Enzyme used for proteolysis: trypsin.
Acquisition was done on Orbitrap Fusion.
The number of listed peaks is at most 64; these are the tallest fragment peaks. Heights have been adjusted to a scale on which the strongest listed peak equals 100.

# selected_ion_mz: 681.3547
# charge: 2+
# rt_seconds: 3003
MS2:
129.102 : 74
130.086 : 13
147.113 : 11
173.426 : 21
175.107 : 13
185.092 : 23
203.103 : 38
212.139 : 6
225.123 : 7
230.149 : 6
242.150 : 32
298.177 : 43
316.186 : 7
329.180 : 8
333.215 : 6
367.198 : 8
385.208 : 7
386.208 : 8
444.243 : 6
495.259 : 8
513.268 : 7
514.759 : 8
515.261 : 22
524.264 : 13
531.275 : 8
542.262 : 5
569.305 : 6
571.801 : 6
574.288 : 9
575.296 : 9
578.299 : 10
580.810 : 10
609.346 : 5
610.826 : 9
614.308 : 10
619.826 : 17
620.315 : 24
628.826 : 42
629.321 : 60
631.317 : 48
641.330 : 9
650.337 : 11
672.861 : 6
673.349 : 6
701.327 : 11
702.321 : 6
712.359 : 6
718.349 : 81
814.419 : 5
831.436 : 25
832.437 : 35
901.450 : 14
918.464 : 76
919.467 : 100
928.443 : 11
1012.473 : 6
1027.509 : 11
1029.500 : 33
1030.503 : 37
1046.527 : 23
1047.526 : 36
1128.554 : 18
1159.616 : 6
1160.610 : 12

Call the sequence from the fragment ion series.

Taking the precursor at m/z 681.3547 with its charge of 2+, we get a neutral mass of 1360.695 Da.

We read the y series from the C-terminus, starting from water plus a proton (19.018):
y1 147.113: +128.095 = K
y(n) 574.288: +427.175 = residues left unassigned
y(n) 631.317: +57.029 = G
y(n) 718.349: +87.032 = S
y(n) 831.436: +113.087 = L/I
y(n) 918.464: +87.028 = S
y(n) 1046.527: +128.063 = Q
y(n) 1159.616: +113.089 = L/I
Delta (MH+ - last y): 202.09 = tentatively A + M, or C + V, or T + T, order unknown

In the b series, reading runs from the N-terminus and begins at a proton (1.007):
b2 203.103: +202.096 = tentatively A + M, or C + V, or T + T, order unknown
b3 316.186: +113.083 = L/I
b4 444.243: +128.057 = Q
b5 531.275: +87.032 = S

So far the sequence reads [202.096]LQSLSG[427.175]K, with masses in place of the unread parts. L stands for leucine or isoleucine, which have the same mass.

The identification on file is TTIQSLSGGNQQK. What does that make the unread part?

Gap 202.096 -> TT (202.095)
Gap 427.175 -> GNQQ (427.182)
Peptide mass: 1360.695 Da (calculated).

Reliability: 0.99
Peaks accounted for: y1-H2O (129.102), y1-NH3 (130.086), y1 (147.113), a2 (175.107), b2-H2O (185.092), b2 (203.103), internal-IQ (242.150), b3-H2O (298.177), b3 (316.186), internal-IQS (329.180), y3-NH3 (386.208), b4 (444.243), b5-H2O (513.268), y10-H2O^2+ (514.759), y10-NH3^2+ (515.261), b5 (531.275), y11-NH3^2+ (571.801), y5 (574.288), y6 (631.317), y7-NH3 (701.327), y7 (718.349), y8-NH3 (814.419), y8 (831.436), y9-NH3 (901.450), y9 (918.464), y10-NH3 (1029.500), y10-NH3 13C (1030.503), y10 (1046.527), y11 (1159.616)